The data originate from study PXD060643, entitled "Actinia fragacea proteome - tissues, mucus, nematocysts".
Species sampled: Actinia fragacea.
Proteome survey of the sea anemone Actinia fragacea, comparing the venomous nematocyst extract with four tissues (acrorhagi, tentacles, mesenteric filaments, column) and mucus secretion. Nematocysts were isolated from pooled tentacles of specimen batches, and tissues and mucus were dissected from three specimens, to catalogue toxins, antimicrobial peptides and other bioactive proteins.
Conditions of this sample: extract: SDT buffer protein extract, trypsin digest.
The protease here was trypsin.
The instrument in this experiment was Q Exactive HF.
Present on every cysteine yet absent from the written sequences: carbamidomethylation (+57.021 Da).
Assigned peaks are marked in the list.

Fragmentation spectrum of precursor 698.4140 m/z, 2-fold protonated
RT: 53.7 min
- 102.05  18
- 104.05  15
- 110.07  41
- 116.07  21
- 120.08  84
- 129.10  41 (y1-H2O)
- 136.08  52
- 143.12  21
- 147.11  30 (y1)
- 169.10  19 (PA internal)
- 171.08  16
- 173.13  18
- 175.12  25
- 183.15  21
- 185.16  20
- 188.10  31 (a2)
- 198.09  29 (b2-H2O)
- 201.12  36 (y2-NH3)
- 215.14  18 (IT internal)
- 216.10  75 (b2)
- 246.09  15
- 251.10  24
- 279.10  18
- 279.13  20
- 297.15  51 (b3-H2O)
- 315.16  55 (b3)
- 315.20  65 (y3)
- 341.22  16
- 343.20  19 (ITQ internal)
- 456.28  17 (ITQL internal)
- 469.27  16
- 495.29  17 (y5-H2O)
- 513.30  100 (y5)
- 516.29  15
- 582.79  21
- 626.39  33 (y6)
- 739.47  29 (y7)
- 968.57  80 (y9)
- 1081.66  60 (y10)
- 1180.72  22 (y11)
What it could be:
1) NTVITQLLPTPAK [99%]
Error: +0.1 ppm
Intensity explained: 62%
Protein: Dynein heavy chain 1, axonemal-like (LOC116292435, A0A6P8HGS5)
Protein positions: 904-916
Measured neutral mass: 1394.813 Da
Peptide ends: one end was not made by the enzyme